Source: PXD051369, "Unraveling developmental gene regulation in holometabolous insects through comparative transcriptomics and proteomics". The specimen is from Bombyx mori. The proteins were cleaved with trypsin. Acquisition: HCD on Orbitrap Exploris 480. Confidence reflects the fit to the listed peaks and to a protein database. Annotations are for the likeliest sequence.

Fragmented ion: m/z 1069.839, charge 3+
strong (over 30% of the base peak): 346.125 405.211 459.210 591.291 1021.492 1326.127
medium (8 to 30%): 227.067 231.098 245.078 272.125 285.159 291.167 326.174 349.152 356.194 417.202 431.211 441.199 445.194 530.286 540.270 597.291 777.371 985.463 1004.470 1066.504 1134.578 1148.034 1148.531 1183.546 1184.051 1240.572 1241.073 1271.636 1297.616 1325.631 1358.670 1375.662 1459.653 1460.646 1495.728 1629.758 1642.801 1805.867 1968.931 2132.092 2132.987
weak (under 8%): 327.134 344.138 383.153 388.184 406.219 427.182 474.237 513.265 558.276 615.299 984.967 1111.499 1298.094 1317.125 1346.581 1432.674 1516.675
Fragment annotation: 291.167 = y3; 405.211 = y4; 591.291 = y5; 777.371 = y6; 1021.492 = y8; 1134.578 = y9; 1271.636 = y10; 1358.670 = y11; 1495.728 = y12; 1642.801 = y13; 1805.867 = y14; 1968.931 = y15; 984.967 = y15^2; 1066.504 = y16^2; 1148.034 = y17^2; 1183.546 = y18^2; 1240.572 = y19^2; 1325.631 = y21^2; 1432.674 = y23^2; 459.210 = b4; 558.276 = b5; 615.299 = b6; 388.184 = y4-NH3; 1004.470 = y8-NH3; 326.174 = b3-H2O; 441.199 = b4-H2O; 540.270 = b5-H2O; 597.291 = b6-H2O; 530.286 = a5; 227.067 = int(ED-H2O); 231.098 = int(TE); 245.078 = int(ED); 272.125 = int(DVG); 285.159 = int(GLN); 327.134 = int(YY); 346.125 = int(TED); 349.152 = int(NAY); 356.194 = int(GLNA); 431.211 = int(PFW); 445.194 = int(TEDV); 985.463 = y15^2 iso1; 1148.531 = y17^2 iso1; 1184.051 = y18^2 iso1; 1241.073 = y19^2 iso1; 1326.127 = y21^2 iso1
Peptide call: LTEDVGLNAYYYYFHSHLPFWWNSGK
Match confidence: very strong
Cleavages seen: 20 of 25 | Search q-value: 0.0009 | Precursor neutral mass: 3206.495 Da | Termini: one end was not made by the enzyme | Stretches of unproven order: L1-E3, P19-F20, S24-K26